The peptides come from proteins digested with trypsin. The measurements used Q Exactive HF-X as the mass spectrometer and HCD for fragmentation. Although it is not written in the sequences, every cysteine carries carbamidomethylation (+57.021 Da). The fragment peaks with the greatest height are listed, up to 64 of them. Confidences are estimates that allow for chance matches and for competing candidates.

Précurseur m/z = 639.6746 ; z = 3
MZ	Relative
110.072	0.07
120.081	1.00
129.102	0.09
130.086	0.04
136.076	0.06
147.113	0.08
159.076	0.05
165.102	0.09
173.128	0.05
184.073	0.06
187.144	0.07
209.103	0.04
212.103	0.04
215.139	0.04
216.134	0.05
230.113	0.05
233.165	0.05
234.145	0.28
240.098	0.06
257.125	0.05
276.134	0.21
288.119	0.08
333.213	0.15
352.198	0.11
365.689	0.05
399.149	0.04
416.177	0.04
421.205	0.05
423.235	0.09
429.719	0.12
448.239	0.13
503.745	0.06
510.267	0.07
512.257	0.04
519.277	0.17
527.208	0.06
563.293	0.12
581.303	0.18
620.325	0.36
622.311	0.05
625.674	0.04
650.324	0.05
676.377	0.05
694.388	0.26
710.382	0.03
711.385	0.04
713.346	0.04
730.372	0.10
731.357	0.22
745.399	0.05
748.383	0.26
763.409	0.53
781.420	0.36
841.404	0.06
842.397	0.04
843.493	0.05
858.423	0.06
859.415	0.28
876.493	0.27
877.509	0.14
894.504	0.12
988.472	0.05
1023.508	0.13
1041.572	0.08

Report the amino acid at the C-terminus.
Lysine [K].

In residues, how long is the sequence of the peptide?
Its length is 18 residues.

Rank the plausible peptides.
TLHASALSLFQQTADVSK
ID confidence: secure, 99%
Lower-ranked matches: none close

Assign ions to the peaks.
120.081 is immonium F | 763.409 is b8-H2O | 620.325 is y6 | 781.420 is b8 | 234.145 is y2 | 859.415 is y8-NH3 | 876.493 is b9-H2O | 694.388 is b7 | 748.383 is y7 | 731.357 is y7-NH3 | 276.134 is int. FQ | 581.303 is b6 | 519.277 is y5 | 333.213 is y3 | 1023.508 is y9 | 448.239 is y4 | 894.504 is b9 | 429.719 is y8-H2O++ | 563.293 is b6-H2O | 352.198 is b3 | 730.372 is y7-H2O | 129.102 is y1-H2O | 423.235 is b4 | 288.119 is int. TAD | 147.113 is y1 | 1041.572 is b10 | 110.072 is immonium H | 510.267 is b5 | 187.144 is a2 | 858.423 is y8-H2O | 503.745 is y9-NH3++ | 230.113 is int. QT | 365.689 is y7-H2O++ | 159.076 is int. AS | 216.134 is y2-H2O | 676.377 is b7-H2O | 257.125 is int. QQ | 130.086 is y1-NH3 | 215.139 is b2 | 209.103 is int. HA | 416.177 is int. QTAD | 212.103 is int. QT-H2O | 512.257 is y9++